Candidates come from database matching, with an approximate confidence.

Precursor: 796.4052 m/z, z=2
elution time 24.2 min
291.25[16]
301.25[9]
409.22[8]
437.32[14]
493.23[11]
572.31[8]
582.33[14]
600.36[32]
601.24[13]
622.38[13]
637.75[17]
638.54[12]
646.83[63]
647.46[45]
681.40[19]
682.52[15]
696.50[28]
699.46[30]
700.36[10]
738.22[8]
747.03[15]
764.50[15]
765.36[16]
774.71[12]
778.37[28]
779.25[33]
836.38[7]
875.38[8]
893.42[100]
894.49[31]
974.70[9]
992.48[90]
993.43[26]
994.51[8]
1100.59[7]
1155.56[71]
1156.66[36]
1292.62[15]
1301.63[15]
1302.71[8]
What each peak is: 291.25 -> y3; 409.22 -> a4; 437.32 -> b4; 493.23 -> y5; 572.31 -> a5; 582.33 -> b5-H2O; 600.36 -> b5; 601.24 -> b5 isotope; 622.38 -> y6; 646.83 -> y12++; 681.40 -> b6-H2O; 696.50 -> y13++; 699.46 -> b6; 700.36 -> b6 isotope; 747.03 -> y14++; 836.38 -> y8; 875.38 -> y9-H2O; 893.42 -> y9; 894.49 -> y9 isotope; 992.48 -> y10; 993.43 -> y10 isotope; 1155.56 -> y11; 1156.66 -> y11 isotope; 1292.62 -> y12; 1301.63 -> b12; 1302.71 -> b12 isotope
Peptide: VTVHYVGTLESDGSK
Confidence: very strong, 99%
Modified residues: none
Formula: C69H110N18O25
Calculated monoisotopic mass: 1590.7890 Da
Error: +4.3 ppm
Share of listed intensity explained: 75%
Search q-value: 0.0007
Species: Trypanosoma brucei
Neutral mass: 1590.796 Da

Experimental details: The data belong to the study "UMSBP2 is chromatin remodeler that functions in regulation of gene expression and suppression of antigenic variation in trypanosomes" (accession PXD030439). This sample is of Trypanosoma brucei origin. The sample: material: cell lysate; treatment: affinity pull-down with TbUMSBP2 bait; extract: high-salt eluate, SDS-PAGE gel band, tryptic digest. Proteolytic enzyme: trypsin. How were the spectra acquired? On LTQ Orbitrap, using CID. Expect fragment mass errors of up to 0.5 m/z.